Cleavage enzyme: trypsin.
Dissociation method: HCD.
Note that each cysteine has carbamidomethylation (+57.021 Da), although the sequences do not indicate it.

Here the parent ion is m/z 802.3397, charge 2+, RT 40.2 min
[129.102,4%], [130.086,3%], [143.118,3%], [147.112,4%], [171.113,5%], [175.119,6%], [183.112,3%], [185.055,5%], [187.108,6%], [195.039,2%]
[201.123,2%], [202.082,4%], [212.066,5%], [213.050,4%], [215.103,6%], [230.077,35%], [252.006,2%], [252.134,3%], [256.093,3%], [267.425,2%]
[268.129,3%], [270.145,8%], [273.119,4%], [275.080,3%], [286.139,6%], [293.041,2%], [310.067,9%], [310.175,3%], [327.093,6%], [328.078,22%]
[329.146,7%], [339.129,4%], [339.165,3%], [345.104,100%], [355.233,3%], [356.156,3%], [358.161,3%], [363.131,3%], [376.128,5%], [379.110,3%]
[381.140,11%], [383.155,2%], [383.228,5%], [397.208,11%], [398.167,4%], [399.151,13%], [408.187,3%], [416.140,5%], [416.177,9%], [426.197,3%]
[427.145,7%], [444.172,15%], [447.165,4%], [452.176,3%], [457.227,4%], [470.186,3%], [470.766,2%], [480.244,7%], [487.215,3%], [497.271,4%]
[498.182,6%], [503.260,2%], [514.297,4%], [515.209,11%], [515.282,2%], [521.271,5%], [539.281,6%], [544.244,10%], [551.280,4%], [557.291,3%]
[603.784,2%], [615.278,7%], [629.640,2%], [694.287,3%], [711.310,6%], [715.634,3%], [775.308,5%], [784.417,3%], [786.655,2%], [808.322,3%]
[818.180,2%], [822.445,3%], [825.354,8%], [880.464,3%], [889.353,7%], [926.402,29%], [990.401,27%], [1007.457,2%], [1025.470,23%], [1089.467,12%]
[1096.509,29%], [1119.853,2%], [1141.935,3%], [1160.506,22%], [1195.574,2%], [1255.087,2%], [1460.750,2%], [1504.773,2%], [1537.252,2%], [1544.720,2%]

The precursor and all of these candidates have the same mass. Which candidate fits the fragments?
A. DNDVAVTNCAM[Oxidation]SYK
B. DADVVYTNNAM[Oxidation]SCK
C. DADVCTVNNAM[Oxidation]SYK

Choose A, DNDVAVTNCAM[Oxidation]SYK. Matched b and y ions: 14 for A, 1 for B and 5 for C.

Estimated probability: 0.99
Annotation: [(129.10, "y1-H2O"), (130.09, "y1-NH3"), (143.12, "internal-VA-CO"), (147.11, "y1"), (171.11, "internal-VA"), (183.11, "internal-VT-H2O"), (187.11, "internal-DV-CO"), (201.12, "internal-VT"), (202.08, "a2"), (212.07, "b2-H2O"), (213.05, "b2-NH3"), (215.10, "internal-DV"), (230.08, "b2"), (275.08, "internal-NC"), (286.14, "internal-DVA"), (310.18, "y2"), (327.09, "b3-H2O"), (328.08, "b3-NH3"), (329.15, "internal-NDV"), (345.10, "b3"), (376.13, "internal-TNC"), (379.11, "internal-CAM[Oxidation]"), (397.21, "y3"), (416.18, "a4"), (427.15, "b4-NH3"), (444.17, "b4"), (447.17, "internal-TNCA"), (480.24, "y4-CH4SO"), (487.22, "a5"), (498.18, "b5-NH3"), (515.21, "b5"), (544.24, "y4"), (551.28, "y5-CH4SO"), (615.28, "y5"), (711.31, "y6-CH4SO"), (775.31, "y6"), (825.35, "y7-CH4SO"), (889.35, "y7"), (926.40, "y8-CH4SO"), (990.40, "y8"), (1025.47, "y9-CH4SO"), (1089.47, "y9"), (1096.51, "y10-CH4SO"), (1160.51, "y10"), (1195.57, "y11-CH4SO")]